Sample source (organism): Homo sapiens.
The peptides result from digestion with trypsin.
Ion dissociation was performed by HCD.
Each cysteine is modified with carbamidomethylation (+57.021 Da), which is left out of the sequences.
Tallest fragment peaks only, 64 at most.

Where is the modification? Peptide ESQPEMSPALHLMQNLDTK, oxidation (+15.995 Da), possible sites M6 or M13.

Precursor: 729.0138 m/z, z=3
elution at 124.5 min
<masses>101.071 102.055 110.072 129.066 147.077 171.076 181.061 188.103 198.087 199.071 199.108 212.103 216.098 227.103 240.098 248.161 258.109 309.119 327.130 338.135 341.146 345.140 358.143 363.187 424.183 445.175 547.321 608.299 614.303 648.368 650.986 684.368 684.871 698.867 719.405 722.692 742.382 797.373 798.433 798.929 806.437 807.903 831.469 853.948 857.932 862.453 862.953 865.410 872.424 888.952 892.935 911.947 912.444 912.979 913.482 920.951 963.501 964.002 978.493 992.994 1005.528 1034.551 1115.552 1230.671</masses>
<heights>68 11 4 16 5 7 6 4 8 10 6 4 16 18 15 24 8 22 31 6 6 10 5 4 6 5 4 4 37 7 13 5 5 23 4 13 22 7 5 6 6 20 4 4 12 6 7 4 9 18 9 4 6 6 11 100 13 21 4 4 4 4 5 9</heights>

Looking at y12^2 at 698.867, y13^2 at 742.382 and y9 at 1115.552, the match is with M13, not with M6. Site: M13. Peptide: ESQPEMSPALHLM[+15.9949]QNLDTK.

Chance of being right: 99%
Explained peaks: y16^2 (920.95), imm Q (101.07), y16^3 (614.30), b3-18 (327.13), y2 (248.16), y12^2 (698.87), y13^2 (742.38), y14^2 (807.90), y16-64^2 (888.95), a1 (102.06), b2-18 (199.07), b3 (345.14), y15^2 (872.42), b4-18 (424.18), y16-17^2 (912.44), internal PEMS (445.18), internal PEM (358.14), y9 (1115.55), y16-18^2 (911.95), imm H (110.07), y3 (363.19), y8 (978.49), y7 (865.41)
Probably mixed in: EQTTQDIHPVDLSATSVSVR (3+), giving b2 (258.11), y5 (547.32), y6 (648.37), y7 (719.41), y8 (806.44), y10 (1034.55), y12 (1230.67)